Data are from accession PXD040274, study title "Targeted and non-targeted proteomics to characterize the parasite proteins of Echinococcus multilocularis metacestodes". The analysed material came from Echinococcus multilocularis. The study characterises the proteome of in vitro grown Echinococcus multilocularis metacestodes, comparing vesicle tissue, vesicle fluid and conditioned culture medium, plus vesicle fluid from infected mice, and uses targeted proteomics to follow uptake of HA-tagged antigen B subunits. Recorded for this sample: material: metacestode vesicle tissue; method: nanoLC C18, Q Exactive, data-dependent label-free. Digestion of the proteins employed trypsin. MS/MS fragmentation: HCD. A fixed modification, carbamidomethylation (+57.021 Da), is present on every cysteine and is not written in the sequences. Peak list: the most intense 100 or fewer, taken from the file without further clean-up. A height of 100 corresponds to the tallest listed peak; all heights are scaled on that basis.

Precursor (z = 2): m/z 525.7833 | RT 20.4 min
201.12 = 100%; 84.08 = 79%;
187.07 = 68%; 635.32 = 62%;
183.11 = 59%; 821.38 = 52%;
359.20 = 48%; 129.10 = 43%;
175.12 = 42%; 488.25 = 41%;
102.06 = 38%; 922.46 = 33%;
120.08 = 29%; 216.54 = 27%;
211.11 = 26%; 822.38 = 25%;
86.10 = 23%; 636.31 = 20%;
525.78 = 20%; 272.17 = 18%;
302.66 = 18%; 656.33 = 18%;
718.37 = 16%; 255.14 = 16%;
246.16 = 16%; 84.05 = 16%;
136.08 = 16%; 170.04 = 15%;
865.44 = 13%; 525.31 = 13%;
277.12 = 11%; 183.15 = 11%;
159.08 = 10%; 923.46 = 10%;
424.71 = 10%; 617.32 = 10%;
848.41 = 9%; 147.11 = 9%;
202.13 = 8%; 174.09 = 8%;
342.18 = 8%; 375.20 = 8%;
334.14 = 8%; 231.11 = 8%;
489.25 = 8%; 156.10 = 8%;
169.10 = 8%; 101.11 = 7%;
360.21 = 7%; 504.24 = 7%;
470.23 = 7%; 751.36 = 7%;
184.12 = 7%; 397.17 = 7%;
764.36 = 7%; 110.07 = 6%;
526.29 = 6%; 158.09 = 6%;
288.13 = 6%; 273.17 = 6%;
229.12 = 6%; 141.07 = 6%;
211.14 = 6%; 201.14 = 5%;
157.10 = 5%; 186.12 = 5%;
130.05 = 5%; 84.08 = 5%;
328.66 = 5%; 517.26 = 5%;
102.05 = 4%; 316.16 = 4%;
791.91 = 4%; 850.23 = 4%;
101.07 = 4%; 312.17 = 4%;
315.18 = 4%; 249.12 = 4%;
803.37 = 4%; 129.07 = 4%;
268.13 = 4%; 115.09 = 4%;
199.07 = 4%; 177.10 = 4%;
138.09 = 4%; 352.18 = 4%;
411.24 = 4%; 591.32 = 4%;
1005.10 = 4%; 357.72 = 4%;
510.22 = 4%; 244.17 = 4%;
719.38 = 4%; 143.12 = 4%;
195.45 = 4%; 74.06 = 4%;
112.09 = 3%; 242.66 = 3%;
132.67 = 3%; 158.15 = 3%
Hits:
* KGFTLEEAR: 0.99
Error: +1.4 ppm
Explained intensity: 31%
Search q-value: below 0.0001
Organism: Echinococcus multilocularis
Order taken from the database: none
Explained peaks: 74.06: imm(T), 84.05: imm(E-H2O), 84.08: imm(K-NH3), 86.10: imm(L/I), 101.11: a_1, 102.06: imm(E), 112.09: imm(R-NH3), 120.08: imm(F), 158.09: y_1-NH3, 169.10: b_2-NH3, 175.12: y_1, 186.12: b_2, 246.16: y_2, 315.18: b_3-H2O, 316.16: b_3-NH3, 375.20: y_3, 424.71: y_7-NH3++, 504.24: y_4, 517.26: precursor-NH3++, 525.78: precursor++, 526.29: precursor++ iso1, 617.32: y_5, 718.37: y_6, 719.38: y_6 iso1, 848.41: y_7-NH3, 865.44: y_7, 922.46: y_8, 923.46: y_8 iso1
Likely also present: EVGEFESPR, 2+, precursor 525.25. Ions: 229.12: b_2, 272.17: y_2, 359.20: y_3, 488.25: y_4, 635.32: y_5, 764.36: y_6, 821.38: y_7